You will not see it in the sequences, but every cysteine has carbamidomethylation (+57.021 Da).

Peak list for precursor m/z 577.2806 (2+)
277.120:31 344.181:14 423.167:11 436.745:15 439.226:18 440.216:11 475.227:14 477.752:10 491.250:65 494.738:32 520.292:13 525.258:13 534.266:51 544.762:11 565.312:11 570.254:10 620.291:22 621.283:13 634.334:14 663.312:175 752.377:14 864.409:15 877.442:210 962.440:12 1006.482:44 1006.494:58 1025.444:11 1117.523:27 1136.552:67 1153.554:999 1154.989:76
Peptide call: FEK(hib)EMIDR (very likely)
Intensity explained: 80%
Backbone bonds with an ion: 5 of 7
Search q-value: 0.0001
Measured neutral mass: 1152.547 Da
Order not shown by the fragments: M5-I6, D7-R8
Interpreted peaks:
1153.554: p
877.442: y6
663.312: y5
491.250: b3
534.266: y4
1006.482: y7
494.738: y7-H2O++
277.120: b2
620.291: b4
439.226: y6++
864.409: b6

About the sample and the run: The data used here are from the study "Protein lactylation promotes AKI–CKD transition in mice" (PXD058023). Taxonomy: Mus musculus. Experimental condition: material: kidney. enzyme=trypsin. Spectra from timsTOF Pro. Charge deconvolution was applied to those fragments whose charge was readable.